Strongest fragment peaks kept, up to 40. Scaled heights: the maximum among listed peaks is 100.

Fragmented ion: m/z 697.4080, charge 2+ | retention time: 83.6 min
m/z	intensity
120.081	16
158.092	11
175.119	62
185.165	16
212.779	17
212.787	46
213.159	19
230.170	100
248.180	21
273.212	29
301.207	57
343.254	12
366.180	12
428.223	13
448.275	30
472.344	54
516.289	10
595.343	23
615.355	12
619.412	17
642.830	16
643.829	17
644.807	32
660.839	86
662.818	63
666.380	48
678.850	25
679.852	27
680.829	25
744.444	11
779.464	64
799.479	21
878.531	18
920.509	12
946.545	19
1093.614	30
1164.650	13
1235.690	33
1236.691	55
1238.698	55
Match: [TMT6plex]-AFFALVANGVR (very strong)
Monoisotopic mass: 1392.8081 Da | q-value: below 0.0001 | Neutral mass: 1392.801 Da | Order not shown by the fragments: A7-V10
Peak identities:
- Imm-F, 120.081
- y1-NH3, 158.092
- y1, 175.119
- intact tag, 230.170
- a1, 273.212
- b1, 301.207
- internal-FFA, 366.180
- y4-NH3, 428.223
- b2, 448.275
- y5, 516.289
- b3, 595.343
- y6, 615.355
- b4, 666.380
- b5, 779.464
- y8, 799.479
- b6, 878.531
- y9, 946.545
- y10, 1093.614

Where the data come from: The biological material was derived from Equus caballus. Recorded for this sample: strain: Warmblood; material: gluteus medius muscle; mixed groups: myofibrillar myopathy and control horses in one TMT10 set; extract: RIPA buffer protein extract, tryptic peptides. Protein digestion was performed with trypsin. Analysis was carried out on Q Exactive HF.